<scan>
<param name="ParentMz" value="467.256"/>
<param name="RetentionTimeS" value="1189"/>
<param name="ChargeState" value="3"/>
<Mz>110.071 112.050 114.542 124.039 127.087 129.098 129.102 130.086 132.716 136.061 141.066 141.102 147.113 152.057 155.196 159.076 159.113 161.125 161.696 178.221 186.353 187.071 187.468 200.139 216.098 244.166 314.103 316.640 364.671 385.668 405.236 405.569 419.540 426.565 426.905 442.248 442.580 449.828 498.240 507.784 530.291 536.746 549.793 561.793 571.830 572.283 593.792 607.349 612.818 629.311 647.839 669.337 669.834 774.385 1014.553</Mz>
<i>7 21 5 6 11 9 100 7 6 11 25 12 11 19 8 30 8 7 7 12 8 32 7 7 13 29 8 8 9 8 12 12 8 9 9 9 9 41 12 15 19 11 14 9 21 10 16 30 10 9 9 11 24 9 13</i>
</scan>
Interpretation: GEAKKLNESQAPK
Probability correct: 99%
Elemental formula: C59H102N18O21
Calculated monoisotopic mass: 1398.7467 Da
Share of listed intensity explained: 41%
Bonds covered: 6 of 12
From protein: Immunoglobulin G-binding protein A (spa, P38507)
Residues: 141-153
Protein's organism: Staphylococcus aureus
Precursor neutral mass: 1398.746 Da
Stretches of unproven order: G1-E2, K5-E8, S9-A11
Peak identities: y1-H2O 129.102 | y1-NH3 130.086 | y1 147.113 | a2 159.076 | b2 187.071 | y2 244.166 | y11+++ 405.236 | y11+++ isotope 405.569 | y9++ 507.784 | y5 530.291 | y10++ 571.830 | y11++ 607.349 | y9 1014.553

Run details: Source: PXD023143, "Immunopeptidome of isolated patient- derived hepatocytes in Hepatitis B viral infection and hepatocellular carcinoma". The sample was taken from Homo sapiens. Sample details: extract: HLA-I bound peptides (immunoprecipitation). The peptides went into the measurement without being digested by a protease. The spectra come from Orbitrap Fusion Lumos, and fragmentation was by HCD.